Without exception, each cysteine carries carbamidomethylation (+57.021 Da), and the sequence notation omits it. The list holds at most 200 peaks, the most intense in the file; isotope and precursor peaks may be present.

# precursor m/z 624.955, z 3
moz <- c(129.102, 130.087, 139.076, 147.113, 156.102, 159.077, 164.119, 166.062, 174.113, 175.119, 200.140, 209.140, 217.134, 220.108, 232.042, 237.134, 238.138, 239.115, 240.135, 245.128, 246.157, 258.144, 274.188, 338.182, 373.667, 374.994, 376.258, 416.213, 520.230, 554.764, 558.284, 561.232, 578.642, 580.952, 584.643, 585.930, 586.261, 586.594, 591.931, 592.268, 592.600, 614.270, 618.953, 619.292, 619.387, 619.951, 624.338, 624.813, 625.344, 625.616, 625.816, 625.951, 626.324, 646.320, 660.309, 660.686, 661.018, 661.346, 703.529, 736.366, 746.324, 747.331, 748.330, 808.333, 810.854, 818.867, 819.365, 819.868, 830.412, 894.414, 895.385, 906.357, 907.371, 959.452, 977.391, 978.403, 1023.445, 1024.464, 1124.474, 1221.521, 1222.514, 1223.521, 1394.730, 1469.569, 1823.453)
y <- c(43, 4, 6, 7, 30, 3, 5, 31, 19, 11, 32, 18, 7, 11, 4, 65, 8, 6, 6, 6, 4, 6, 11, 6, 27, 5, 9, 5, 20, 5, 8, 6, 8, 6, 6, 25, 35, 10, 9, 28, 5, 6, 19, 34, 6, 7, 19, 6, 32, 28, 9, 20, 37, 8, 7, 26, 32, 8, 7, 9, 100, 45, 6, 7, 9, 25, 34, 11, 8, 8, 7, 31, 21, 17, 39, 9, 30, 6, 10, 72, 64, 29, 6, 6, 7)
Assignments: 746.324 [y6], 1221.521 [y10], 237.134 [b2], 1222.514 [y10 M+1], 747.331 [y6 M+1], 977.391 [y8], 819.365 [y14²⁺ M+1], 619.292 [p-H2O³⁺ M+1], 906.357 [y7], 1223.521 [y10 M+2], 373.667 [y6²⁺], 818.867 [y14²⁺], 520.230 [y4], 618.953 [p-H2O³⁺], 209.140 [a2], 175.119 [y1], 819.868 [y14²⁺ M+2], 1124.474 [y9], 591.931 [y15³⁺], 238.138 [b2 M+1], 217.134 [internal-PF-CO], 239.115 [internal-HT], 748.330 [y6 M+2], 258.144 [internal-EK], 245.128 [internal-PF], 338.182 [b3], 240.135 [internal-EK-H2O], 416.213 [internal-TGEK], 159.077 [internal-TG]
Shortlist:
1. VHTGEKPFACPECGQR: secure, 99%
Cleavages seen: 10 of 15 | Source protein: Myeloid zinc finger 1 (MZF1, P28698)

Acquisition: Origin (species): Homo sapiens. The peptides result from digestion with trypsin. Fragmentation | HCD.